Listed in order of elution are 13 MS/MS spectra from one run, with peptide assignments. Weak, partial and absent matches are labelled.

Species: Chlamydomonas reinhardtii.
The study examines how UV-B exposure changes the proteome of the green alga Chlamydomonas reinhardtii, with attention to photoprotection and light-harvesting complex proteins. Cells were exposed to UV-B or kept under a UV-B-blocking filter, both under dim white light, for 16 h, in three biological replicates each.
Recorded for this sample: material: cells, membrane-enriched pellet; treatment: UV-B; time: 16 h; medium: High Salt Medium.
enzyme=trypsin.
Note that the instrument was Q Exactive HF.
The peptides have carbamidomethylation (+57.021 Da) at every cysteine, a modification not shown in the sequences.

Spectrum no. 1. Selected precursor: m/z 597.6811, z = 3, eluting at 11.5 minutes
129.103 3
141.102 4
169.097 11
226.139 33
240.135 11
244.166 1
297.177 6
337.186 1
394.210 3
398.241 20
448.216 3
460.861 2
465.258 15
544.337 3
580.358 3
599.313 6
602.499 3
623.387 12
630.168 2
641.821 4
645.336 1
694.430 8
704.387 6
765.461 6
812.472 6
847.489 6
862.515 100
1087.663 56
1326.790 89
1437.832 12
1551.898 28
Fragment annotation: 244.166 (y2) | 398.241 (y4) | 623.387 (y6) | 694.430 (y7) | 765.461 (y8) | 862.515 (y9) | 1087.663 (y11) | 544.337 (y11²⁺) | 1326.790 (y14) | 1551.898 (y16) | 847.489 (y18²⁺) | 169.097 (b2) | 240.135 (b3) | 337.186 (b4) | 465.258 (b10²⁺) | 129.103 (y1-H2O) | 1437.832 (y15-NH3) | 448.216 (b5-NH3) | 141.102 (a2) | 394.210 (internal-APQP)
Rank 1: PAAPQPAAPKPAAPKPGPK 0.99
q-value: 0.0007
Precursor neutral mass: 1790.021 Da

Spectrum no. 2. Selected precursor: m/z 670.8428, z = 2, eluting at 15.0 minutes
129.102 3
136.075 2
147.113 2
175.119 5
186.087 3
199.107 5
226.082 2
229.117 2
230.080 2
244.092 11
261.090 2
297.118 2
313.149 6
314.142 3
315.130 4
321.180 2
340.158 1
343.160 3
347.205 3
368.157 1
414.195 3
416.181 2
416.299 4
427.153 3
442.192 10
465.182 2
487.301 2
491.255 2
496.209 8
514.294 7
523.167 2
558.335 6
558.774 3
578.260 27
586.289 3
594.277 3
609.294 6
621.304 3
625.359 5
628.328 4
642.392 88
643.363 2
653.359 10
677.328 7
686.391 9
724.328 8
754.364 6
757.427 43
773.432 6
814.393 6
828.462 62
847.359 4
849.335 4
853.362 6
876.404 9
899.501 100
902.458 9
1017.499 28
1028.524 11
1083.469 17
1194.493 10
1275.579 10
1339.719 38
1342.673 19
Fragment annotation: 147.113 (y1) | 416.299 (y3) | 642.392 (y5) | 757.427 (y6) | 828.462 (y7) | 899.501 (y8) | 1028.524 (y9) | 199.107 (b2) | 313.149 (b3) | 442.192 (b4) | 129.102 (y1-H2O) | 625.359 (y5-NH3) | 496.209 (b5-NH3) | 414.195 (a4) | 186.087 (internal-AN) | 226.082 (internal-NE-H2O) | 244.092 (internal-NE) | 297.118 (internal-ANE-H2O) | 315.130 (internal-ANE)
Rank 1: [Formyl]-VANEAADPELRK 0.85
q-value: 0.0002
Precursor neutral mass: 1339.671 Da

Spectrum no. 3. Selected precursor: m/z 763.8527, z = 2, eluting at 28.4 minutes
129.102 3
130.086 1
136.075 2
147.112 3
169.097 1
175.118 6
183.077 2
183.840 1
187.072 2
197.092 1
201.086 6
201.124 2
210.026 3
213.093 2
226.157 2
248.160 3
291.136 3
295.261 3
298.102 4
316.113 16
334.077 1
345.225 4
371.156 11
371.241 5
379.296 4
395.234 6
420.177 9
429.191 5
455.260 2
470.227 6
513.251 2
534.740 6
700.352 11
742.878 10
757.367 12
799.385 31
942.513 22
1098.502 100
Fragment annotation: 147.112 (y1) | 248.160 (y2) | 799.385 (y7) | 1098.502 (y11) | 201.086 (b2) | 316.113 (b3) | 129.102 (y1-H2O) | 130.086 (y1-NH3) | 183.077 (b2-H2O) | 298.102 (b3-H2O) | 187.072 (internal-AD)
Rank 1: [Formyl]-TADLGGNATTSDFTK 0.85
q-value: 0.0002
Precursor neutral mass: 1525.691 Da

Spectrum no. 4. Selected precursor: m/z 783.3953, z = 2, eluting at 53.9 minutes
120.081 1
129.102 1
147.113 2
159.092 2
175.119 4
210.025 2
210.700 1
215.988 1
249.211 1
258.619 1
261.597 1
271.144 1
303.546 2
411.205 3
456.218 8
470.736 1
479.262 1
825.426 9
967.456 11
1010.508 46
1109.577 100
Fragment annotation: 175.119 (y1) | 1010.508 (y10) | 1109.577 (y11) | 456.218 (b5) | 120.081 (immonium F)
Rank 1: GANNVVGGMSFATLAR at M+1 0.60
Precursor neutral mass: 1564.776 Da (M+1 peak)

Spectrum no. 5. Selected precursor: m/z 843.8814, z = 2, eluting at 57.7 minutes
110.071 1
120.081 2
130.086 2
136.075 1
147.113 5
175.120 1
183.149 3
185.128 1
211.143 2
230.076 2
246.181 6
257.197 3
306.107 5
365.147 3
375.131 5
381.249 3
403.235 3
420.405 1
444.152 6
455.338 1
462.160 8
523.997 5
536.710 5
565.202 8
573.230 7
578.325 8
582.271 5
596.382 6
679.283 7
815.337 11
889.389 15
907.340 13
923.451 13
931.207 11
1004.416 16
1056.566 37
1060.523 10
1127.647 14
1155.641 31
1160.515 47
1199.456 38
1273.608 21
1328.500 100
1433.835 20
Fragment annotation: 147.113 (y1) | 246.181 (y2) | 1060.523 (y8) | 306.107 (b2) | 1199.456 (b9) | 1328.500 (b10) | 130.086 (y1-NH3) | 375.131 (b3-H2O) | 462.160 (b4-H2O) | 365.147 (a3) | 110.071 (immonium H) | 120.081 (immonium F) | 136.075 (immonium Y)
Rank 1: [Formyl]-YNSSFHCFQEIVK 0.90
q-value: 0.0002
Precursor neutral mass: 1685.748 Da

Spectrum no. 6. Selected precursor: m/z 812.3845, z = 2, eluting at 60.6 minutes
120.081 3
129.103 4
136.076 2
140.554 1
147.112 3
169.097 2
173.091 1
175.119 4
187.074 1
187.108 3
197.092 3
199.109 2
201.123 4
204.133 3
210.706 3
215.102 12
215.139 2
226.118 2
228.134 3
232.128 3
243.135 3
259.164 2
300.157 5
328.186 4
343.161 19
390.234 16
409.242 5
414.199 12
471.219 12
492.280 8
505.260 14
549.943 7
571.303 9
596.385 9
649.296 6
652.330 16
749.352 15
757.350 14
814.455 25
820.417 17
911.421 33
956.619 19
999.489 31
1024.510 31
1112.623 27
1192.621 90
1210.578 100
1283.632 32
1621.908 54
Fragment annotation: 147.112 (y1) | 390.234 (y4) | 505.260 (y5) | 652.330 (y6) | 911.421 (y8) | 1024.510 (y9) | 1210.578 (y11) | 215.102 (b2) | 343.161 (b3) | 414.199 (b4) | 471.219 (b5) | 129.103 (y1-H2O) | 197.092 (b2-H2O) | 187.108 (a2) | 300.157 (internal-GEL) | 120.081 (immonium F)
Rank 1: [Formyl]-SVQAGELVCFDSGVK 0.90
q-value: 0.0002
Precursor neutral mass: 1622.754 Da

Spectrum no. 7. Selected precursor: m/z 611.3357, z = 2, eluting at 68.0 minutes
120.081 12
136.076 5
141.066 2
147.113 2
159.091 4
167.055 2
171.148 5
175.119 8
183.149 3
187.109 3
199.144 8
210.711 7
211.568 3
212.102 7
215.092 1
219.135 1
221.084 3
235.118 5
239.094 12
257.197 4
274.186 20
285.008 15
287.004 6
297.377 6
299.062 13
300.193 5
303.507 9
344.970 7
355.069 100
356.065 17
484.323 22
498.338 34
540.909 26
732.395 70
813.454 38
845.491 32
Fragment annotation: 175.119 (y1) | 274.186 (y2) | 732.395 (y6) | 845.491 (y7) | 141.066 (b2-H2O) | 212.102 (b3-H2O) | 120.081 (immonium F)
Rank 1: ASAFIVFPDVR 0.25; FLDLSRLNDK at M+1 0.20
Precursor neutral mass: 1220.657 Da

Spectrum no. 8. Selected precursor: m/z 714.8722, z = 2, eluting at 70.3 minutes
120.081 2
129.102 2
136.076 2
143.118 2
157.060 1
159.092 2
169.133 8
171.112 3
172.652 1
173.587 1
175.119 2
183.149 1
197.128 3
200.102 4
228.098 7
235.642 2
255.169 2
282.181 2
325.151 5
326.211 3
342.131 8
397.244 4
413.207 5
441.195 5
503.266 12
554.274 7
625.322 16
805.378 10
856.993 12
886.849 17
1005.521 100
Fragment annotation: 1005.521 (y9) | 503.266 (y9²⁺) | 157.060 (b2) | 228.098 (b3) | 325.151 (b4) | 129.102 (y1-H2O) | 200.102 (a3) | 169.133 (internal-PV-CO) | 197.128 (internal-PV) | 342.131 (internal-PED) | 441.195 (internal-VPED) | 625.322 (internal-PEDVLA) | 136.076 (immonium Y)
Rank 1: [Formyl]-AGAPVPEDVLAYAK 0.35
Precursor neutral mass: 1427.730 Da

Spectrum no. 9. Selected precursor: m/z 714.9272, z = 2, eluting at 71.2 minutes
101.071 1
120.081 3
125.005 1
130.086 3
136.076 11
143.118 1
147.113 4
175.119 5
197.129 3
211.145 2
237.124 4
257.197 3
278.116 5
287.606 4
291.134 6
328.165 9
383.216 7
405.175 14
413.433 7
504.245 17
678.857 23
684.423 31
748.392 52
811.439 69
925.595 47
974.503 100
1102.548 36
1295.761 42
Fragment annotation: 147.113 (y1) | 684.423 (y6) | 925.595 (y8) | 291.134 (b2) | 405.175 (b3) | 504.245 (b4) | 130.086 (y1-NH3) | 136.076 (immonium Y)
Rank 1: [Formyl]-VYNVLKPVLVEK 0.40
Precursor neutral mass: 1427.840 Da

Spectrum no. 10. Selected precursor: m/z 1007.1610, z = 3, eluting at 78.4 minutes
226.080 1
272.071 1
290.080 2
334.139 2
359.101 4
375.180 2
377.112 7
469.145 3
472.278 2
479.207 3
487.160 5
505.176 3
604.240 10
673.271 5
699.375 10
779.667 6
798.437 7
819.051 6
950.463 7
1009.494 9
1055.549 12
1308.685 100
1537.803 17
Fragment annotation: 699.375 (y6) | 798.437 (y7) | 1055.549 (y10) | 1308.685 (y13) | 1537.803 (y16) | 290.080 (b2) | 377.112 (b3) | 505.176 (b4) | 604.240 (b5) | 226.080 (b2-CH4SO) | 272.071 (b2-H2O) | 359.101 (b3-H2O) | 487.160 (b4-H2O) | 673.271 (b6-H2O)
Rank 1: [Formyl]-M[Oxidation]NSQVSSLSLYDIAGTPGVAADVSHINTK 0.40
Precursor neutral mass: 3018.461 Da

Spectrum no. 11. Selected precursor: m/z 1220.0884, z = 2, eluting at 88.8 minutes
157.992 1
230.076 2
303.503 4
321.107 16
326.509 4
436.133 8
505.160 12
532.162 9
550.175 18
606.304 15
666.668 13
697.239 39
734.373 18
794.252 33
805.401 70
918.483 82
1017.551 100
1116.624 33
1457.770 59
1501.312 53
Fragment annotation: 606.304 (y5) | 734.373 (y6) | 805.401 (y7) | 918.483 (y8) | 1017.551 (y9) | 1116.624 (y10) | 1457.770 (y13) | 321.107 (b2) | 436.133 (b3) | 550.175 (b4) | 697.239 (b5) | 532.162 (b4-H2O) | 794.252 (b6-H2O) | 230.076 (internal-DN)
Rank 1: [Formyl]-YEDNFDAVNNLVVIAQDTDKK 0.85
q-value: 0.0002
Precursor neutral mass: 2438.162 Da

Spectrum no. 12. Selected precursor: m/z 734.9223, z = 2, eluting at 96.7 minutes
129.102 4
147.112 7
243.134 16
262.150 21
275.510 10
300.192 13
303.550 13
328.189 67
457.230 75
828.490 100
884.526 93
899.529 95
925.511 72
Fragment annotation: 147.112 (y1) | 828.490 (y8) | 899.529 (y9) | 328.189 (b3) | 457.230 (b4) | 925.511 (b9) | 129.102 (y1-H2O) | 300.192 (a3) | 243.134 (internal-LE)
Rank 1: [Formyl]-SVLELAGVQNVLAK 0.40
Precursor neutral mass: 1467.830 Da

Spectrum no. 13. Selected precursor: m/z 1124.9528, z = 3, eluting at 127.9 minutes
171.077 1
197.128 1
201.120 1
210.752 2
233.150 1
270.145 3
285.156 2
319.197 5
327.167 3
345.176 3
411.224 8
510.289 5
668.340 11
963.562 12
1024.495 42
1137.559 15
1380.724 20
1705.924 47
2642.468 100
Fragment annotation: 319.197 (y3) | 1024.495 (y10) | 1137.559 (y11) | 1705.924 (y16) | 2642.468 (y26) | 345.176 (b4) | 201.120 (y2-NH3) | 171.077 (b2-H2O) | 270.145 (b3-H2O) | 327.167 (b4-H2O) | 197.128 (internal-PV) | 285.156 (internal-GLN) | 411.224 (internal-PVVD) | 510.289 (internal-PVVDV)
Rank 1: STVGLNASPVVDVALATAVKDILLGAEVAYDTAK at M+1 0.60
Precursor neutral mass: 3371.837 Da (M+1 peak)